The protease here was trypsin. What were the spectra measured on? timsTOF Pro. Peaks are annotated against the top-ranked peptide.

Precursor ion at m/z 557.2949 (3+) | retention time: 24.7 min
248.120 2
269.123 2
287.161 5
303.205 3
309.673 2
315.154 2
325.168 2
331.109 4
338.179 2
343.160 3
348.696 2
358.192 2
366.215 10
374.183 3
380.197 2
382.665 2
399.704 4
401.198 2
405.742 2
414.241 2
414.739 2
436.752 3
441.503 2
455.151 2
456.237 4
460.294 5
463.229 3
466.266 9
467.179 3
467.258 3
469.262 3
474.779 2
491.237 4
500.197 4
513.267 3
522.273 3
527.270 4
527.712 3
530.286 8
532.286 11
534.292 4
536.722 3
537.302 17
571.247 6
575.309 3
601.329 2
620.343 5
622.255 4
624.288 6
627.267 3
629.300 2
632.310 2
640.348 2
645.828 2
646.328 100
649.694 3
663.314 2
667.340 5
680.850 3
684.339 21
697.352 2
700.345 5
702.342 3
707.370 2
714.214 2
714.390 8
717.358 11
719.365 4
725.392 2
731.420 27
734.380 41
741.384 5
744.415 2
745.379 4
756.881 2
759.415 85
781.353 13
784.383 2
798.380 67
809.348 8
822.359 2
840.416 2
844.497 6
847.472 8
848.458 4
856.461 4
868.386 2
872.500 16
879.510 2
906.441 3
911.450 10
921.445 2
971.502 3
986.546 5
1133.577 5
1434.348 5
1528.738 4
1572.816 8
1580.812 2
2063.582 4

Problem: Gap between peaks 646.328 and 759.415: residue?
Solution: The spacing of 113.087 matches leucine or isoleucine (L/I), whose residue mass is 113.084.

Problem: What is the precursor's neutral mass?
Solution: Taking the proton mass 1.00728 off the m/z and then multiplying by 3 gives 1668.863 Da.

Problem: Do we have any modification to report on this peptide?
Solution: Yes. What should be reported: oxidation on M9.

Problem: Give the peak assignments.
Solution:
y3 303.205
y4 466.266
y5 537.302
y6 684.339
y7 798.380
y8^2 456.237
b4 532.286
b5 646.328
b6 759.415
b7 872.500
b7^2 436.752
b8 986.546
b9 1133.577
y6-CH4SO 620.343
y7-CH4SO 734.380
y7-NH3 781.353
y8-CH4SO 847.472
b5-NH3 629.300
b5-NH3^2 315.154
a6 731.420
LDN internal 343.160

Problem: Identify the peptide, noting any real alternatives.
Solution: FRLDNLLNM(ox)AYGVK
Conf.: near certain, 99%

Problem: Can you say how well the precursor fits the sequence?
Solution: The calculated m/z is 557.2959, so the error is -1.7 ppm.

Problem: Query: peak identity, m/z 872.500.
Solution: The peak at m/z 872.500 is b7: the first 7 residues (FRLDNLL), charge 1+.

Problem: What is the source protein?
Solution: ELAV-like protein 4 (Elavl4, Q61701), residues 249 to 262 (not unique: other genes encoding it, 2).